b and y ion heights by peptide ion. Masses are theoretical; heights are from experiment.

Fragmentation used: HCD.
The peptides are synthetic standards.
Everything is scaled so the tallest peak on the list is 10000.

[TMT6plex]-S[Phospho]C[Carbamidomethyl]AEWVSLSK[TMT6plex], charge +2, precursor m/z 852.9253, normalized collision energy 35
663.424 / 10000 <y4>, 463.308 / 6299 <y2>, 376.276 / 5898 <y1>, 762.492 / 4199 <y5>, 948.572 / 3701 <y6>
576.392 / 3201 <y3>, 397.169 / 2600 <b1>, 757.279 / 2300 <b4>, 1077.614 / 1500 <y7>, 628.236 / 1200 <b3>
1308.682 / 1200 <y9>, 1148.651 / 1100 <y8>, 943.358 / 900 <b5>, 1042.427 / 800 <b6>, 557.199 / 400 <b2>

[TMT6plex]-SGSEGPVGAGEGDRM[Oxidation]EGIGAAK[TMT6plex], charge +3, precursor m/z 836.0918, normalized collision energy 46
647.320 / 10000 <b5>, 590.298 / 7402 <b4>, 575.371 / 6499 <y4>, 376.276 / 6401 <y1>, 461.256 / 5498 <b3>
317.202 / 4900 <b1>, 447.313 / 4500 <y2>, 374.224 / 3501 <b2>, 843.441 / 2600 <b7>, 900.462 / 2500 <b8>
518.350 / 2000 <y3>, 745.477 / 2000 <y6>, 744.373 / 1899 <b6>, 971.500 / 1300 <b9>, 688.456 / 1100 <y5>
874.520 / 900 <y7>, 1028.521 / 800 <b10>, 1329.612 / 800 <b13>, 743.360 / 300 <b14++>, 1157.564 / 300 <b11>
930.478 / 200 <y17++>

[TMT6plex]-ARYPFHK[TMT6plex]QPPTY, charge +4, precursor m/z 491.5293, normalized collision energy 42
432.750 / 10000 <b5++>, 453.608 / 9399 <b7+++>, 496.294 / 5298 <b8+++>, 501.280 / 4399 <b6++>, 182.081 / 2700 <y1>
477.234 / 2400 <y4>, 229.158 / 1700 <b2++>, 334.522 / 1600 <b6+++>, 380.182 / 1600 <y3>, 864.493 / 1500 <b5>
1001.552 / 1100 <b6>, 283.129 / 900 <y2>, 310.690 / 800 <b3++>, 359.216 / 800 <b4++>, 679.909 / 700 <b7++>
301.207 / 600 <b1>, 457.308 / 600 <b2>, 528.645 / 400 <b9+++>, 743.938 / 400 <b8++>

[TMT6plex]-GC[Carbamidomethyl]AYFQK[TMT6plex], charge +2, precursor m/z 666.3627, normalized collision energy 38
681.323 / 10000 <b4>, 376.276 / 9800 <y1>, 518.259 / 7402 <b3>, 651.403 / 7002 <y3>, 504.334 / 6401 <y2>
447.222 / 6201 <b2>, 828.391 / 4600 <b5>, 287.192 / 4199 <b1>, 814.466 / 3799 <y4>, 956.450 / 3201 <b6>
885.503 / 2600 <y5>, 1045.534 / 1100 <y6>

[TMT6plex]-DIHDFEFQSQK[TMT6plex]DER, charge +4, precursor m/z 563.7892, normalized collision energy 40
355.687 / 10000 <b4++>, 345.197 / 7900 <b1>, 304.162 / 7300 <y2>, 458.281 / 7300 <b2>, 298.174 / 4700 <b3++>
175.119 / 2600 <y1>, 633.836 / 1600 <y8++>, 710.367 / 1400 <b4>, 493.743 / 1300 <b6++>, 429.221 / 1000 <b5++>
698.357 / 1000 <y9++>, 771.891 / 1000 <y10++>, 829.405 / 900 <y11++>, 496.272 / 800 <y6++>, 595.340 / 700 <b3>
560.301 / 600 <y7++>, 991.537 / 300 <y6>, 419.188 / 200 <y3>, 857.435 / 200 <b5>, 986.478 / 200 <b6>
388.727 / 100 <y4++>, 452.756 / 100 <y5++>, 567.277 / 100 <b7++>, 598.958 / 100 <y12+++>, 1119.596 / 100 <y7>